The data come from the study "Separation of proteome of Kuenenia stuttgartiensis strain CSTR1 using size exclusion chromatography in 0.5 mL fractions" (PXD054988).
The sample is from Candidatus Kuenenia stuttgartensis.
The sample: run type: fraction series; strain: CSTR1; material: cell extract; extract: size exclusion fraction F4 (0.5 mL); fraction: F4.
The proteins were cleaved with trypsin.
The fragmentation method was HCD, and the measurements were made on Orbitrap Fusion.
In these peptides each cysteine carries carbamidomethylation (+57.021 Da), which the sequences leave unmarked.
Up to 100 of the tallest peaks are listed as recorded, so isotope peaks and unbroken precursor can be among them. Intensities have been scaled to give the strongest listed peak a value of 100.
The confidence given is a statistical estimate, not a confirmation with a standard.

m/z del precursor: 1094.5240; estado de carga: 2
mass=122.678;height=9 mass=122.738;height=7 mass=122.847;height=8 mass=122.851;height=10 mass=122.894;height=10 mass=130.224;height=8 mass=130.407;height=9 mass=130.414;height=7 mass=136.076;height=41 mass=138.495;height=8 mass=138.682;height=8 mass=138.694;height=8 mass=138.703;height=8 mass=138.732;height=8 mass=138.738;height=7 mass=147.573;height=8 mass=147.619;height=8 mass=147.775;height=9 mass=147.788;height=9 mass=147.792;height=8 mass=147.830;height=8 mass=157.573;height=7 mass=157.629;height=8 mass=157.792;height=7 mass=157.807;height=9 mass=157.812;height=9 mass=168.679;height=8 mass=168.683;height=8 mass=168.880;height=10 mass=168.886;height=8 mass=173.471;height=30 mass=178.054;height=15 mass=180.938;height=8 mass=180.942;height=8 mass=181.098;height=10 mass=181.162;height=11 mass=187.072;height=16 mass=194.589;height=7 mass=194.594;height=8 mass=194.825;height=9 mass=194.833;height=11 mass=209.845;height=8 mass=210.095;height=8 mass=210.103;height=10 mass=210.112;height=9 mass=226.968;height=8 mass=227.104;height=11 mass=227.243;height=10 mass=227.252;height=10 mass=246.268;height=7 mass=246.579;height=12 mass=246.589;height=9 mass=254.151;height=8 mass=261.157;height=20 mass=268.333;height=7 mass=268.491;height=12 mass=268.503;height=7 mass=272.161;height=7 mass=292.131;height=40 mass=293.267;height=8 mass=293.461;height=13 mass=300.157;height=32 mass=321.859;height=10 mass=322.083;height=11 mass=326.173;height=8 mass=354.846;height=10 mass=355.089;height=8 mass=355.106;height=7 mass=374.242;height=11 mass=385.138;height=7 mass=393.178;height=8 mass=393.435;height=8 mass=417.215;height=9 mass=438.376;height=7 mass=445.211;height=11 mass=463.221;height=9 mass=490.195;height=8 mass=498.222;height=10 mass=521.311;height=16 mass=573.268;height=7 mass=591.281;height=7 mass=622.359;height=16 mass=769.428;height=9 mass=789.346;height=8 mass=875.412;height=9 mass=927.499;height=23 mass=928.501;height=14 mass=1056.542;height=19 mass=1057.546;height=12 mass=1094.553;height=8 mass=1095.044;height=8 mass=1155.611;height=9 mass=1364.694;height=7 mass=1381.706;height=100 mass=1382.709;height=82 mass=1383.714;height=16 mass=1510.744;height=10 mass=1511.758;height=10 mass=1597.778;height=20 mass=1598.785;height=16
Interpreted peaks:
m/z 261.16: y2
m/z 374.24: y3
m/z 521.31: y4
m/z 622.36: y5
m/z 769.43: y6
m/z 927.50: y8
m/z 1056.54: y9
m/z 1155.61: y10
m/z 1381.71: y12
m/z 1510.74: y13
m/z 1597.78: y14
m/z 187.07: b2
m/z 300.16: b3
m/z 463.22: b4
m/z 591.28: b5
m/z 445.21: b4-H2O
m/z 573.27: b5-H2O
m/z 789.35: b7-H2O
m/z 272.16: a3
m/z 326.17: internal-PEV
m/z 136.08: imm. Y
m/z 928.50: y8 isotope
m/z 1057.55: y9 isotope
m/z 1382.71: y12 isotope
m/z 1383.71: y12 2nd isotope
m/z 1511.76: y13 isotope
m/z 1598.79: y14 isotope
ID: EGIYQSEPEVEGTFTFINK - firm
Molecular formula: C99H146N22O34; Calculated mass: 2187.0372 Da; Share of listed intensity explained: 44%; Bonds covered: 14 of 18; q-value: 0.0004; Protein's organism: Kuenenia stuttgartiensis; Measured neutral mass: 2187.033 Da; Stretches of unproven order: E1-G2, P8-E9, G12-T13, N18-K19